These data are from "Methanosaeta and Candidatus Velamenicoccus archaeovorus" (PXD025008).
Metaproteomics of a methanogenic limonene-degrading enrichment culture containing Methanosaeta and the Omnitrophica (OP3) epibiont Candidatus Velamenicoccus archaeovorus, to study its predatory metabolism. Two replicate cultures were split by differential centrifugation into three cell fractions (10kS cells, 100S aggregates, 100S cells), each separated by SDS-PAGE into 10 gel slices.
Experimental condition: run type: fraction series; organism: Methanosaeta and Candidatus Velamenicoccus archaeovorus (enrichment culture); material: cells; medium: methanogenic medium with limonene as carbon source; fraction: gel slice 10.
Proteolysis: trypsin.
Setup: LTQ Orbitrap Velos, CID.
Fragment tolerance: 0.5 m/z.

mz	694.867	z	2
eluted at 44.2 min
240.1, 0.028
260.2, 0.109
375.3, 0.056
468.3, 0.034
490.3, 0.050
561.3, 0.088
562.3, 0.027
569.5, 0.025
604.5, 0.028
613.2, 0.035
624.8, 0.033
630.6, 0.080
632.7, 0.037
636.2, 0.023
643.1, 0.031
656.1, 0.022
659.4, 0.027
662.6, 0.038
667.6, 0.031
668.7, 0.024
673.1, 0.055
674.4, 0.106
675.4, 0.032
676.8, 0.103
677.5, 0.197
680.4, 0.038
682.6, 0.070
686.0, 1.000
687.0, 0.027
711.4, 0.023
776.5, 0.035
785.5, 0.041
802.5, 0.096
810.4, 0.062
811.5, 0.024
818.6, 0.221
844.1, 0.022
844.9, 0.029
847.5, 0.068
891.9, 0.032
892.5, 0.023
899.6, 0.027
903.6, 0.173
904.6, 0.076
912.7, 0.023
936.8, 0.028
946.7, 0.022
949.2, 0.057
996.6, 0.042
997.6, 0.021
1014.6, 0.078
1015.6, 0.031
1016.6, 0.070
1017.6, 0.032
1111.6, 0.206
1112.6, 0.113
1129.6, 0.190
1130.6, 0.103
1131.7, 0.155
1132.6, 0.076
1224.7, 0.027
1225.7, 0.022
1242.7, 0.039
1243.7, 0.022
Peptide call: EKDLTQLADDIK
Posterior probability: 0.99
Chemical formula: C59H101N15O23; Share of listed intensity explained: 65%; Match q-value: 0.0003; Neutral mass: 1387.719 Da; Order taken from the database: I11-K12
Ion assignments:
  260.2 y2
  375.3 y3
  490.3 y4
  561.3 y5
  674.4 y6
  802.5 y7
  903.6 y8
  1016.6 y9
  1131.7 y10
  630.6 y11++
  899.6 b8
  1014.6 b9
  1129.6 b10
  785.5 y7-NH3
  240.1 b2-H2O
  468.3 b4-H2O
  810.4 b7-H2O
  996.6 b9-H2O
  1111.6 b10-H2O
  1224.7 b11-H2O
  686.0 parent-H2O++
  562.3 y5 M+1
  675.4 y6 M+1
  904.6 y8 M+1
  1015.6 b9 M+1
  1017.6 y9 M+1
  1130.6 b10 M+1
  1132.6 y10 M+1